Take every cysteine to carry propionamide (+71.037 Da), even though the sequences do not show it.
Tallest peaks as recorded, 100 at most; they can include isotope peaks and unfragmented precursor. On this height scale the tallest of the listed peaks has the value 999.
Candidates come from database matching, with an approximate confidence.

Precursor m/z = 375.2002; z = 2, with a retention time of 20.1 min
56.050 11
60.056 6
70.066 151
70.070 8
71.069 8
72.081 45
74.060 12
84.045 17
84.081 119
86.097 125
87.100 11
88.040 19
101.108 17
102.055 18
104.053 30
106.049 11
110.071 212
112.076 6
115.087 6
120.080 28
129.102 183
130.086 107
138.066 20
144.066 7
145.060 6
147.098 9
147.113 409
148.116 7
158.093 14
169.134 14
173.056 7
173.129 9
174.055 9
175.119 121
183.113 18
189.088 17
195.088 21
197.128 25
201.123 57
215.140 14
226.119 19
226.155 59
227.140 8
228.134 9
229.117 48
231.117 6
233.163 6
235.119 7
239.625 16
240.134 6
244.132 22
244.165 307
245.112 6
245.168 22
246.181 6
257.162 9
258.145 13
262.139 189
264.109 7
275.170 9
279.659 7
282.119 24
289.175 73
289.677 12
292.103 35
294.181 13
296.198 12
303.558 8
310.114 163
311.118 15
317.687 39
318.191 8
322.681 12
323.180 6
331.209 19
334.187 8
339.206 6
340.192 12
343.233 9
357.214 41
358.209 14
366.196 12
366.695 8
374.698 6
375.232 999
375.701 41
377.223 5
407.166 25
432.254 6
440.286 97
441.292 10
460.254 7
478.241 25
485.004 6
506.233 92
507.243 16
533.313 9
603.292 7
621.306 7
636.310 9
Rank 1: DGHPVPK (secure)
PTMs: none | Formula: C33H52N10O10 | Calculated monoisotopic mass: 748.3868 Da | Precursor error: -1.3 ppm | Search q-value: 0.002 | Protein match: Transketolase (TKT, Q6B855) | Precursor neutral mass: 748.386 Da | Specificity: one end was not made by the enzyme | Order not fixed by the main ion series: none
Peaks accounted for: imm P 70.066; imm P iso1 71.069; imm V 72.081; imm K-NH3 84.081; a1 88.040; imm K 101.108; imm H 110.071; y1-H2O 129.102; y1-NH3 130.086; a2 145.060; y1 147.113; y1 iso1 148.116; int(PV-CO) 169.134; b2 173.056; int(GH) 195.088; int(PV) 197.128; y2-H2O 226.155; y2-NH3 227.140; int(HP) 235.119; y2 244.165; y2 iso1 245.168; a3 282.119; y5(2+) 289.175; y5(2+) iso1 289.677; b3-H2O 292.103; int(PVP) 294.181; b3 310.114; b3 iso1 311.118; y6(2+) 317.687; y6(2+) iso1 318.191; int(HPV) 334.187; y3 343.233; precursor-H2O(2+) 366.196; precursor-H2O(2+) iso1 366.695; b4 407.166; y4 440.286; y4 iso1 441.292; a5 478.241; b5 506.233; b6 603.292

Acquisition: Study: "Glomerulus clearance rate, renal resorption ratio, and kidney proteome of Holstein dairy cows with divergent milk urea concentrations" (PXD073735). The biological material was derived from Bos taurus. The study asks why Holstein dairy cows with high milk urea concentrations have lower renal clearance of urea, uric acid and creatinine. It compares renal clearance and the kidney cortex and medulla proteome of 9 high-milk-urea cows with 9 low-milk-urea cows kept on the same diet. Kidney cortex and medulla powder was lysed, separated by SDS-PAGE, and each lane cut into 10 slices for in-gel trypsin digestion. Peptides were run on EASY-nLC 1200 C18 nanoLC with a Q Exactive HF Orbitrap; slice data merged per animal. Sample details: strain: German Holstein; material: kidney cortex and medulla; medium: total mixed ration, 15% crude protein. Digestion was done with trypsin. Data acquired on Q Exactive HF.